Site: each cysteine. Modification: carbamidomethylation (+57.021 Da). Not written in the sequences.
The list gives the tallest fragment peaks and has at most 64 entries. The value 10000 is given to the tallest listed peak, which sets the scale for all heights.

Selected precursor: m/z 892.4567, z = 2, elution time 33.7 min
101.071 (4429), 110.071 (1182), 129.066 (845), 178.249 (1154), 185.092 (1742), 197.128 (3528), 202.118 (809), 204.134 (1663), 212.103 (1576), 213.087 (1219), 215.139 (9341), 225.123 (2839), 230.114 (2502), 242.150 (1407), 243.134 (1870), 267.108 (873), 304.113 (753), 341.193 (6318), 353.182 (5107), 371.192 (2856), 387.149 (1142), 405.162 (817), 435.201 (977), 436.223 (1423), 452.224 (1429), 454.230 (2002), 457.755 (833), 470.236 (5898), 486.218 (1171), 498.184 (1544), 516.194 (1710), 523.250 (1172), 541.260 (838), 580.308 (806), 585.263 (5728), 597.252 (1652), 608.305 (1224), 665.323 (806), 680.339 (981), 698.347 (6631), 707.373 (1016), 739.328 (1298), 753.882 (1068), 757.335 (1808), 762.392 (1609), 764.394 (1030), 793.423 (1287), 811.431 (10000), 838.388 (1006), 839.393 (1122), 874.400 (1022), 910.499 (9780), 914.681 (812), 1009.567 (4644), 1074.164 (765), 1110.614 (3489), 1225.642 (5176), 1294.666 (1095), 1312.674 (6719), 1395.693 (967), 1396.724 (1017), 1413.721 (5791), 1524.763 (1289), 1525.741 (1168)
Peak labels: y2 = 204.134 | y3 = 341.193 | y4 = 470.236 | y5 = 585.263 | y6 = 698.347 | y7 = 811.431 | y8 = 910.499 | y9 = 1009.567 | y10 = 1110.614 | y11 = 1225.642 | y12 = 1312.674 | y13 = 1413.721 | b2 = 243.134 | b3 = 371.192 | y4-H2O = 452.224 | y6-H2O = 680.339 | y7-H2O = 793.423 | y12-H2O = 1294.666 | y14-NH3 = 1524.763 | y14-H2O^2 = 762.392 | b2-H2O = 225.123 | b3-H2O = 353.182 | b4-H2O = 454.230 | b5-H2O = 541.260 | b7-H2O = 757.335 | a2 = 215.139 | internal-QT-CO = 202.118 | internal-QT-H2O = 212.103 | internal-QT = 230.114 | internal-IQ = 242.150 | internal-EH = 267.108 | internal-TSD = 304.113 | internal-TSDT = 405.162 | immonium Q = 101.071 | immonium H = 110.071
Putative IDs:
1. EIQTSDTVVLLDEHGK (0.99)
PTMs: none; Molecular formula: C76H126N20O29; Explained intensity: 77%; Cleavages seen: 13 of 15; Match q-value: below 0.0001; Protein's organism: Prevotella intermedia

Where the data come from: Sample organism: Prevotella intermedia ATCC 25611 = DSM 20706. Sample conditions: strain: ATCC 25611. Enzyme used for proteolysis: trypsin. Note that the instrument was Orbitrap Fusion Lumos.